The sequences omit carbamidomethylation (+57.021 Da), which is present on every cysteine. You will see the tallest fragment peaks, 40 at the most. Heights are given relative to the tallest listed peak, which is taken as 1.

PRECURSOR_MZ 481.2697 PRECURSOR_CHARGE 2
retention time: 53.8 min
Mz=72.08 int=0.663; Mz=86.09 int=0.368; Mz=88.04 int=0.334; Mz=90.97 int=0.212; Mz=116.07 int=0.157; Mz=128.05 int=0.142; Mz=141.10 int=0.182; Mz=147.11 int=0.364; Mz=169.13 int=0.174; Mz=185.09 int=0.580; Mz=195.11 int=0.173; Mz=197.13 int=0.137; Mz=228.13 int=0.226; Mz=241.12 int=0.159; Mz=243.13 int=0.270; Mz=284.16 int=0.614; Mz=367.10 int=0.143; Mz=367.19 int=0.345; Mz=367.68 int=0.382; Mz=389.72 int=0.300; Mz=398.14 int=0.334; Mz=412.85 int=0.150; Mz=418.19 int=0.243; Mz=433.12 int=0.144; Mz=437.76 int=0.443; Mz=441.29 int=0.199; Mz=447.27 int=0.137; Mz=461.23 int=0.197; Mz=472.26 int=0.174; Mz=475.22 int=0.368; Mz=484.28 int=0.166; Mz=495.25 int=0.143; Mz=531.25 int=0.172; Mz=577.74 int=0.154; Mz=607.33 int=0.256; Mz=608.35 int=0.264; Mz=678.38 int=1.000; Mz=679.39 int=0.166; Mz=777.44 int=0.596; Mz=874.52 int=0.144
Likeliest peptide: SPVALEFAK (confidence 98%)
Molecular formula: C45H72N10O13; Monoisotopic mass: 960.5280 Da; Precursor error: -3.3 ppm; Protein match: 3-hydroxybutyryl-CoA dehydratase (paaG, I3RB65); Location: 226-234; Organism: Haloferax mediterranei; Residues the ladder does not order: L5-A8
Explained peaks: 72.08: Imm-V, 86.09: Imm-L/I, 147.11: y1, 185.09: b2, 284.16: b3, 437.76: y8^2, 472.26: precursor-18^2, 607.33: y5, 678.38: y6, 777.44: y7, 874.52: y8

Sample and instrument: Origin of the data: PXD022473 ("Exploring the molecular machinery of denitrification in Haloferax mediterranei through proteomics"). Organism(s): Haloferax mediterranei ATCC 33500. Sample details: strain: R-4 (ATCC 33500); material: membrane fraction (detergent micelles); genotype: wild type; treatment: anaerobic with 50 mM nitrate (denitrifying); time: 6 days anaerobic incubation; medium: 20% salt water with 0.5% yeast extract; extract: Triton X-100 solubilised membrane proteins; method: reversed-phase peptide LC, positive ESI QTOF, Auto MS/MS. Enzymatic digestion was performed using trypsin. The peptide ions were fragmented by CID.